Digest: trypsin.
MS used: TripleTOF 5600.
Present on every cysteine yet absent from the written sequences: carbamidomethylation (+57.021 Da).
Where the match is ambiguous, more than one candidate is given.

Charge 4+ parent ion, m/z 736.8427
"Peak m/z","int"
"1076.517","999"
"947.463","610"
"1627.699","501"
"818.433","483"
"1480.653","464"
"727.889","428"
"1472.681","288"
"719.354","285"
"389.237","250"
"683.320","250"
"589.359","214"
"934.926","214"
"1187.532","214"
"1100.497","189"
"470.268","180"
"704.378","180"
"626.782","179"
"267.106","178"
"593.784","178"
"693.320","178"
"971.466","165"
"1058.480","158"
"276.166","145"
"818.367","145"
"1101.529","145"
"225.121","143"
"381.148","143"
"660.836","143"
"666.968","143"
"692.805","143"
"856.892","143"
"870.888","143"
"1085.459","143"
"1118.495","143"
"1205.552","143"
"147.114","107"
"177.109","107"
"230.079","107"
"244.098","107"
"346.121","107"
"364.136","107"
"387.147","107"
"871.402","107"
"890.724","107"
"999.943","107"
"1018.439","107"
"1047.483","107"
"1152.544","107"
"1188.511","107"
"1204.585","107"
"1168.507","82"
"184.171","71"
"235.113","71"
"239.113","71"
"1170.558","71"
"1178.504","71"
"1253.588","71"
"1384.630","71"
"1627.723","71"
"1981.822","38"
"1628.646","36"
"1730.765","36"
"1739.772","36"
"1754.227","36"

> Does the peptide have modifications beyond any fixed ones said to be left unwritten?
Yes. To be listed: oxidation on M14.

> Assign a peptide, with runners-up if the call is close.
DQHEASALRDELDM(+15.99)LQEENDSILEK (0.99)

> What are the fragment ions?
y1 = 147.114 | internal ND = 230.079 | b3 = 381.148 | internal QEE = 387.147 | y3 = 389.237 | y5 = 589.359 | y10-H2O++ = 593.784 | b11++ = 626.782 | b12++ = 683.320 | y6 = 704.378 | y7 = 818.433 | b15++ = 870.888 | b16++ = 934.926 | y8 = 947.463 | y9-H2O = 1058.480 | y9 = 1076.517 | b20++ = 1178.504 | y10-NH3 = 1187.532 | y10 = 1204.585 | precursor++ = 1472.681 | b13 = 1480.653 | b14 = 1627.699